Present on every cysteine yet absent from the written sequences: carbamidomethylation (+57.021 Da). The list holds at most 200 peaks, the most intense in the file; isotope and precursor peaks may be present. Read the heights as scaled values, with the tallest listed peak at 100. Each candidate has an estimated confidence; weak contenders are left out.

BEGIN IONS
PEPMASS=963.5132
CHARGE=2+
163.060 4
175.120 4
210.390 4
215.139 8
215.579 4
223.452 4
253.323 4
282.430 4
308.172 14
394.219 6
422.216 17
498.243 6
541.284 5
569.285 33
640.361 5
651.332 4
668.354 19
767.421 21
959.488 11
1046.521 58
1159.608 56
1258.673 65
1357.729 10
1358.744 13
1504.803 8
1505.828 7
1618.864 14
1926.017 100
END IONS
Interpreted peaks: 175.12 y1; 959.49 y10; 1046.52 y11; 1159.61 y12; 1258.67 y13; 1357.73 y14; 1504.80 y15; 1618.86 y16; 308.17 b3; 422.22 b4; 569.29 b5; 668.35 b6; 767.42 b7; 541.28 b11(2+); 651.33 b6-NH3; 394.22 a4; 640.36 a6; 1926.02 parent; 498.24 internal HNFV
Plausible peptides:
  GIHNFVVISGGGKELGGER, secure, 99%
Modified residues: none
Calculated monoisotopic mass: 1925.0119 Da
Explained intensity: 90%
Cleavages seen: 9 of 18
From protein: CoA-binding protein (NVIE_003120, A0A060HMT2)
Protein positions: 338-356
Species: Nitrososphaera viennensis
Residues the ladder does not order: G1-H3, G12-E18

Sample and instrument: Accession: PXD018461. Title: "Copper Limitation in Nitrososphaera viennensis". The sample comes from Nitrososphaera viennensis EN76. Sample conditions: strain: EN76; material: cells; treatment: copper limitation (TETA chelator); time: 13 days; extract: TRIzol protein extract. Proteins were cut into peptides with trypsin. Mass spectrometer used: Q Exactive Plus. The software merged each recognised isotope cluster into one peak at charge 1.